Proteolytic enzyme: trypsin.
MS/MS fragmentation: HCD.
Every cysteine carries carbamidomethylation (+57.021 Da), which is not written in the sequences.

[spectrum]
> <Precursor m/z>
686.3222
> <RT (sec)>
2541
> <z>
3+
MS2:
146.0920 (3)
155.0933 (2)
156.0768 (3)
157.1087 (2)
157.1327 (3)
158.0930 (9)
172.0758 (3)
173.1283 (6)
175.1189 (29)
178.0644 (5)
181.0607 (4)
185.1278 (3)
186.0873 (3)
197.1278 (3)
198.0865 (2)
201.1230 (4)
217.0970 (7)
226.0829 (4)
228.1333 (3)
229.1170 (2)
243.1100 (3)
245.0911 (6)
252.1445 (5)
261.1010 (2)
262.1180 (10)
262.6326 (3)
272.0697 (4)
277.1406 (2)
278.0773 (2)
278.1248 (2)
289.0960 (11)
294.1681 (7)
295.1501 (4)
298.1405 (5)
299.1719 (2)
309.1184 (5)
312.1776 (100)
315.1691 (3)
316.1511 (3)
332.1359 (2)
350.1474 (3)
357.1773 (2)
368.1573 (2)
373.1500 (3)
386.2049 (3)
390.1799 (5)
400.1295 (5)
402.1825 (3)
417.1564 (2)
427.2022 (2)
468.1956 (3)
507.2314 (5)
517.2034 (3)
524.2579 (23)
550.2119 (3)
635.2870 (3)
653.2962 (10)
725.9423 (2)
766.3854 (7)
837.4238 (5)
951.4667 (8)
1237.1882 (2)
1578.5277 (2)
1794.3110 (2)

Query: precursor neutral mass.
Taking the proton mass 1.00728 off the m/z and then multiplying by 3 gives 2055.945 Da.

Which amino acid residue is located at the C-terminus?
The residue is arginine (R).

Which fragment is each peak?
y1-H2O: 157.1087
internal AL-CO: 157.1327
y1-NH3: 158.0930
internal SI-CO: 173.1283
y1: 175.1189
internal AL: 185.1278
internal NA: 186.0873
internal SI: 201.1230
internal IN: 228.1333
internal LD: 229.1170
internal NQ: 243.1100
b2-NH3: 245.0911
internal QC-CO: 261.1010
b2: 262.1180
y4^2+: 262.6326
internal QC: 289.0960
y2-H2O: 294.1681
y2-NH3: 295.1501
internal LDS-H2O: 298.1405
internal INA: 299.1719
y2: 312.1776
internal SIN: 315.1691
internal LDS: 316.1511
internal PDH: 350.1474
internal QLD: 357.1773
b3-NH3: 373.1500
internal SINA: 386.2049
b3: 390.1799
internal CQL: 402.1825
internal QCQ: 417.1564
y3: 427.2022
y4-NH3: 507.2314
y4: 524.2579
b4: 550.2119
y5-H2O: 635.2870
y5: 653.2962
y6: 766.3854
y7: 837.4238
y8: 951.4667

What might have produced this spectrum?
FNQCQLDSINALEPDHR 99%

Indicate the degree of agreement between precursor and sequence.
That is an error of +0.7 ppm, since the calculated m/z is 686.3217.

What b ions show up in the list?
b2, b3 and b4.

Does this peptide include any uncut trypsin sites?
No.